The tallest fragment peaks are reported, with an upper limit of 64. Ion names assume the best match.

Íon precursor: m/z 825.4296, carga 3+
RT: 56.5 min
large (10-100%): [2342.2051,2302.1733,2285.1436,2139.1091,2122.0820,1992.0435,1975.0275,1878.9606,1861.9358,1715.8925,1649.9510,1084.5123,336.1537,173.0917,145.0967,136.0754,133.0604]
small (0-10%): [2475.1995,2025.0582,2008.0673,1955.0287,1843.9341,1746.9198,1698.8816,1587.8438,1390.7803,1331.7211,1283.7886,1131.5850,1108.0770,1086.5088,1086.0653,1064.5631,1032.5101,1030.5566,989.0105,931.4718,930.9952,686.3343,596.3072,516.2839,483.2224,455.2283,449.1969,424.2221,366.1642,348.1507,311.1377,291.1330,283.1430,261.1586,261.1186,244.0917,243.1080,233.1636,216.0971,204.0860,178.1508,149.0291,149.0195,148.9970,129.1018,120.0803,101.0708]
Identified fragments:
y18 2139.1091
y16 1878.9606
y19 2302.1733
y17 1992.0435
y16-NH3 1861.9358
y19-NH3 2285.1436
y18-NH3 2122.0820
immonium Y 136.0754
y17-NH3 1975.0275
y15 1715.8925
b3 336.1537
a2 145.0967
b2 173.0917
b20 2342.2051
y1 133.0604
y15-NH3 1698.8816
int. YF 311.1377
int. YF-CO 283.1430
b17-H2O 2008.0673
b4 483.2224
b5 596.3072
y12 1331.7211
y4 449.1969
y14 1587.8438
int. FL-CO 233.1636
y2 261.1186
int. FL 261.1586
y2-NH3 244.0917
int. SQ 216.0971
a4 455.2283
immonium F 120.0803
immonium Q 101.0708
y16-NH3(2+) 931.4718
y2-H2O 243.1080
y3 348.1507
int. YFL 424.2221
Best match: TAYFLYQQQGRLDKLTVTSQN (prob. 99%)
Modified residues: none
Chemical formula: C110H172N30O35
Monoisotopic mass: 2473.2601 Da
Intensity explained: 79%
Cleavages seen: 11 of 20

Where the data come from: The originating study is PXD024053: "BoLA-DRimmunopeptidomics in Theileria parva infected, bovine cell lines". organism=Bos taurus. The samples were not digested with a protease.